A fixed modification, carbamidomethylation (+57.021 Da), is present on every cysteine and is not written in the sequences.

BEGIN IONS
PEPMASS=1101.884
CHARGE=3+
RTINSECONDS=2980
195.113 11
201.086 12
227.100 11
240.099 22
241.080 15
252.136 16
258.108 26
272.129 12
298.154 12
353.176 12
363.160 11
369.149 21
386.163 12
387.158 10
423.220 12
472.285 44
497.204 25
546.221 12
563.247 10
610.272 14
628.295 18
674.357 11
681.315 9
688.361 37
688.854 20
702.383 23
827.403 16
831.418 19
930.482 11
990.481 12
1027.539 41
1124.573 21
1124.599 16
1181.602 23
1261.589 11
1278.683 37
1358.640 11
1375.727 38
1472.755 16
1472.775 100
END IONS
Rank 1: EQEQIAQYAEALVETQPPPGPPVETEPSLR
Conf.: firm
Modifications: none | Molecular formula: C145H227N37O51 | Backbone bonds with an ion: 15 of 29 | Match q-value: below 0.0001 | Protein: Leucine-rich repeat-containing protein 37 N-terminal domain-containing protein (A0A5F9CMC7) | Protein positions: 430-459
Annotated peaks: int(PP) (195.113); int(AE) (201.086); b(2)-H2O (240.099); b(2)-NH3 (241.080); int(PPG) (252.136); b(2) (258.108); b(3) (387.158); y(4) (472.285); b(4)-H2O (497.204); b(5)-H2O (610.272); b(5) (628.295); b(6)-H2O (681.315); y(13)²⁺ (688.361); y(6) (702.383); b(7) (827.403); y(7) (831.418); y(8) (930.482); y(9) (1027.539); y(10) (1124.599); y(11) (1181.602); b(11) (1261.589); y(12) (1278.683); y(13) (1375.727); y(14) (1472.775)

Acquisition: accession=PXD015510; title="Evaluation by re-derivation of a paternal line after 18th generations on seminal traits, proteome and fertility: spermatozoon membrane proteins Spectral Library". This sample is of Oryctolagus cuniculus cuniculus origin. Experimental condition: strain: paternal line R; material: spermatozoa. The enzyme used for digestion was trypsin. Spectrometer: TripleTOF 5600.